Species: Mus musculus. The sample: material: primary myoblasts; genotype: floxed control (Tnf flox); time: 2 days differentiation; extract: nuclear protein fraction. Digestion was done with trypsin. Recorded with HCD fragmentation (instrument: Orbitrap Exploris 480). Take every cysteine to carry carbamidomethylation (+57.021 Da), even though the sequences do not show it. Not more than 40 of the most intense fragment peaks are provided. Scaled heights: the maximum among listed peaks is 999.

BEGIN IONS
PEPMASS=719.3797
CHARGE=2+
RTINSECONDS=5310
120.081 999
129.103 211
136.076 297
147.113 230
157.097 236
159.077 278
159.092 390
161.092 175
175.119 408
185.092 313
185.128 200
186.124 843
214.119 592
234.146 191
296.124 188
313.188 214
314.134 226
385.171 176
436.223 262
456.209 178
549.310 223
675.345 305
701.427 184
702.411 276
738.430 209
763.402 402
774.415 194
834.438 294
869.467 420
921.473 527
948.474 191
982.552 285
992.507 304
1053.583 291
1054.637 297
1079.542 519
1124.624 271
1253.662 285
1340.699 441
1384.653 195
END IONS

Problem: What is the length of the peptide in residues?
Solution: It contains 13 residues.

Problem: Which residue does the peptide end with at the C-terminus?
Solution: K = lysine.

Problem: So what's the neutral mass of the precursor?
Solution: 1436.745 Da, which is the difference m/z − 1.00728 multiplied by 2.

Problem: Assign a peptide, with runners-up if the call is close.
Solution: PSEAALMMLSFIK
ID confidence: very high, 99%

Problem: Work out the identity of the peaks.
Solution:
- 120.081: imm(F)
- 1340.699: y12
- 869.467: y7
- 185.092: b2
- 1053.583: y9
- 982.552: y8
- 1253.662: y11
- 1124.624: y10
- 157.097: a2
- 147.113: y1
- 314.134: b3
- 129.103: y1-H2O
- 296.124: b3-H2O
- 456.209: b5
- 385.171: b4